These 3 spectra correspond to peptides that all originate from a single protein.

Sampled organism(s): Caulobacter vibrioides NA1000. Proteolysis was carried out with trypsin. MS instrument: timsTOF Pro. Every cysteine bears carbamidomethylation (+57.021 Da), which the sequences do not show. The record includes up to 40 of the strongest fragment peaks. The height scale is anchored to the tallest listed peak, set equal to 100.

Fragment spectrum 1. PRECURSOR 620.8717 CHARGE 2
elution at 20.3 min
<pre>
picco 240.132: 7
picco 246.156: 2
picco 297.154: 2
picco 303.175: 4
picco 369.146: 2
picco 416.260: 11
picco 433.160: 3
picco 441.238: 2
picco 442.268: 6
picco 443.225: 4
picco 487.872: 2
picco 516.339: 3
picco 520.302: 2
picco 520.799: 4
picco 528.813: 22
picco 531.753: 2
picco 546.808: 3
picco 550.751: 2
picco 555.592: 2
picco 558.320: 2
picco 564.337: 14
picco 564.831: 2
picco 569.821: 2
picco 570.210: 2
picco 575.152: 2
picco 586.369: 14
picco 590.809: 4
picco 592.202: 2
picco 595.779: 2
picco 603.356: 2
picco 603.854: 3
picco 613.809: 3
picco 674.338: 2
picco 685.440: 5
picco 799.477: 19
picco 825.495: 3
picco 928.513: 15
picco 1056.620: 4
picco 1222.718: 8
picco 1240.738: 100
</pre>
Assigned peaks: 303.18 y2 +QR; 416.26 y3 +L; 586.37 y5 +AV; 685.44 y6 +V; 799.48 y7 +N; 928.51 y8 +E; 1056.62 y9 +K; 528.81 y9^2; 564.34 y10^2 +A; 442.27 b4; 825.50 b8; 520.30 y9-NH3^2; 1240.74 parent; 443.23 int(AKEN)
Candidate sequences:
* IAKENVAVLQR (0.99)

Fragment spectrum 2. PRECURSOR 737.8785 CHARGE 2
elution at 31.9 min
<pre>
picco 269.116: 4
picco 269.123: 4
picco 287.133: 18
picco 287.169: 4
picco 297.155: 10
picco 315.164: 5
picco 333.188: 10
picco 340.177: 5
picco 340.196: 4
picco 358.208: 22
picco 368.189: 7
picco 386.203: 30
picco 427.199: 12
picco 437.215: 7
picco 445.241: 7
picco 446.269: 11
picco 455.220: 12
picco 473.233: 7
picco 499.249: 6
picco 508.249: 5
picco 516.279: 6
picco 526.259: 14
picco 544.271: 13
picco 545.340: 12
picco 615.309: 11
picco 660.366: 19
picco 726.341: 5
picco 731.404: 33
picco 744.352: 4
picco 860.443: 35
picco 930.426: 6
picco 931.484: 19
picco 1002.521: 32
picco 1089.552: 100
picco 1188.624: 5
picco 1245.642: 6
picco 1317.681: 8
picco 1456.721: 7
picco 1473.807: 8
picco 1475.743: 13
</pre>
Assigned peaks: 333.19 y3 +SAR; 446.27 y4 +L; 545.34 y5 +V; 660.37 y6 +D; 731.40 y7 +A; 860.44 y8 +E; 931.48 y9 +A; 1002.52 y10 +A; 1089.55 y11 +S; 1188.62 y12 +V; 1245.64 y13 +G; 287.13 b4; 386.20 b5 +V; 473.23 b6 +S; 544.27 b7 +A; 615.31 b8 +A; 744.35 b9 +E; 269.12 b4-H2O; 368.19 b5-H2O; 455.22 b6-H2O; 526.26 b7-H2O; 726.34 b9-H2O; 358.21 a5; 445.24 a6; 516.28 a7; 315.16 int(SAGV)
Candidate sequences:
* ASAGVSAAEADVLSAR (0.99)

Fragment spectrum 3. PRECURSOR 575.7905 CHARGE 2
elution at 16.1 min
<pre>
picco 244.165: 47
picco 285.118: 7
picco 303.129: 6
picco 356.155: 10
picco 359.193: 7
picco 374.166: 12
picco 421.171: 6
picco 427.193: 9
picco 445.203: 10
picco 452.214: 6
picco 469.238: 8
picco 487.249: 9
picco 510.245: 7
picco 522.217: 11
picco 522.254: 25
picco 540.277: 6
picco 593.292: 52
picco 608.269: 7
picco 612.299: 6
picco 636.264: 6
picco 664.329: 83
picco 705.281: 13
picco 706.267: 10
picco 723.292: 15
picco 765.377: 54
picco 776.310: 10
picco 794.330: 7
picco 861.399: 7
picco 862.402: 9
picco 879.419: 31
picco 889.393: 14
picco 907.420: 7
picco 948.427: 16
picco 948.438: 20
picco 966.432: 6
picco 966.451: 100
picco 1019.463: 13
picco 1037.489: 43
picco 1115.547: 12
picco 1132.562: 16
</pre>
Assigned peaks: 244.17 y2 +PK; 359.19 y3 +D; 522.25 y4 +Y; 593.29 y5 +A; 664.33 y6 +A; 765.38 y7 +T; 879.42 y8 +N; 966.45 y9 +S; 1037.49 y10 +A; 487.25 b5; 907.42 b9; 948.44 y9-H2O; 510.25 y10-H2O^2; 469.24 b5-H2O; 540.28 b6-H2O; 612.30 b7-NH3; 285.12 int(SNT-H2O); 303.13 int(SNT); 374.17 int(ASNT); 421.17 int(AAYD)
Candidate sequences:
* LASNTAAYDPK (0.99)

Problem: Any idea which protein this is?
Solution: Type I secretion outer membrane protein rsaFb (rsaFb, A0A0H3C7S5).

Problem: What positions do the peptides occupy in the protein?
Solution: ASAGVSAAEADVLSAR (113-128), IAKENVAVLQR (158-168), LASNTAAYDPK (436-446).

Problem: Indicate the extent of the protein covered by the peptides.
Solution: In residues: 38 of 483, or 8%.